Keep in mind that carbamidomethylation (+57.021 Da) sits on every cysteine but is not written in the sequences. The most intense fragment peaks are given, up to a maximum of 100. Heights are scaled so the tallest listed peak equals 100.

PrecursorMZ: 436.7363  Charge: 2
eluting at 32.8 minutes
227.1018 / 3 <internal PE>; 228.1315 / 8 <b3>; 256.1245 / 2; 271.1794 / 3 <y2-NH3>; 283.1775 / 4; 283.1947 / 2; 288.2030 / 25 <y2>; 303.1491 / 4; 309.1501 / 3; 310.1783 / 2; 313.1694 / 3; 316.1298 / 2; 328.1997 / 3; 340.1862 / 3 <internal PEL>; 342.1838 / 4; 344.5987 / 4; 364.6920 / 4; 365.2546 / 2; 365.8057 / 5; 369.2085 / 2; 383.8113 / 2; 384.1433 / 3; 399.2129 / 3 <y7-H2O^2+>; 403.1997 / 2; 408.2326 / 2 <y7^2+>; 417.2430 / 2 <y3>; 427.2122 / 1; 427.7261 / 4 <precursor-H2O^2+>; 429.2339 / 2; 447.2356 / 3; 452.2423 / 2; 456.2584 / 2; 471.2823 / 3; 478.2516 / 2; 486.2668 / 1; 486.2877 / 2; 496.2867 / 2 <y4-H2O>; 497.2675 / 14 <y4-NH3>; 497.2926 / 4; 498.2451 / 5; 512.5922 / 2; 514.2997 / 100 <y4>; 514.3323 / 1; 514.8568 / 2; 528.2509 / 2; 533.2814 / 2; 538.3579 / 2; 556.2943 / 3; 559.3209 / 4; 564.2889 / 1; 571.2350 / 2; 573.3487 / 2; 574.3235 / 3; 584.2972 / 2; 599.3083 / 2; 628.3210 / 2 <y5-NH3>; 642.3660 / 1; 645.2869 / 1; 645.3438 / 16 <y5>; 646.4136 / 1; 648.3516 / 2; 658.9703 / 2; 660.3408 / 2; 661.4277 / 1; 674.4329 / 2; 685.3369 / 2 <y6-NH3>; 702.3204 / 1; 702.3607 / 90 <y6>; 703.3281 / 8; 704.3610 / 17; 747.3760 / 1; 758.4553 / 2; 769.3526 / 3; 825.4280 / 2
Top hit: GLGMPELR, 0.99
Modifications: none | Theoretical neutral mass: 871.4586 Da | Precursor mass error: -0.6 ppm | Bonds covered: 6 of 7 | From protein: Probable GTP-binding protein EngB (engB, B8H1E7) | Location: 212-219 | Organism: Caulobacter vibrioides

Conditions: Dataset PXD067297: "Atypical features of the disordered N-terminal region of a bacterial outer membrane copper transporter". Species: Caulobacter vibrioides NA1000. Experimental condition: strain: NA1000; medium: PYE. Digestion enzyme: trypsin. The instrument in this experiment was timsTOF Pro.